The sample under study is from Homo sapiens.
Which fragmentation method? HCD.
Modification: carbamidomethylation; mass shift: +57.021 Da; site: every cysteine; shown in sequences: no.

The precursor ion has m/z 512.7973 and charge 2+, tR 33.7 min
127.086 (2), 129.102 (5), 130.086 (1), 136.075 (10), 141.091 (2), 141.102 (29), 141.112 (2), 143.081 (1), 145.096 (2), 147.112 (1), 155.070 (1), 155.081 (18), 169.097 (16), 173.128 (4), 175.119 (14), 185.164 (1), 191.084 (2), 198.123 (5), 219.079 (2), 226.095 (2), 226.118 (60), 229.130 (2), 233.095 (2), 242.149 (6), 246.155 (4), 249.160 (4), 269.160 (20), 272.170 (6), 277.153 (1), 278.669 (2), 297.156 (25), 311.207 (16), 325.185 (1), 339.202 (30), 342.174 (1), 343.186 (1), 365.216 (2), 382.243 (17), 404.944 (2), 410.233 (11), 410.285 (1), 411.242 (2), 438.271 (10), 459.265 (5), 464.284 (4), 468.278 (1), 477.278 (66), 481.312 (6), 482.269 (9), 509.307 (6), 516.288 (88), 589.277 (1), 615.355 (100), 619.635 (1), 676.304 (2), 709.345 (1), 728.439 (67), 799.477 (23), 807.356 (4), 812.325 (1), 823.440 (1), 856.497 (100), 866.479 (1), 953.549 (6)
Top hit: APGALVGNVAR
ID confidence: 0.99
Chemical formula: C44H77N15O13; Error: -2.4 ppm; Organism: Homo sapiens; Observed mass: 1023.580 Da; Stretches of unproven order: N8-V9
Annotation:
- y(9), 856.497
- y(6), 615.355
- y(5), 516.288
- y(7), 728.439
- y(10) 2+, 477.278
- b(3), 226.118
- internal PGAL, 339.202
- a(2), 141.102
- b(4), 297.156
- y(8), 799.477
- a(4), 269.160
- internal PG, 155.081
- b(2), 169.097
- y(1), 175.119
- internal PGALV, 438.271
- internal GAL, 242.149
- b(6), 509.307
- y(10), 953.549
- a(6), 481.312
- y(4), 459.265
- a(3), 198.123
- y(2), 246.155
- y(2)-NH3, 229.130
- internal PG-CO, 127.086
- internal GNVA, 342.174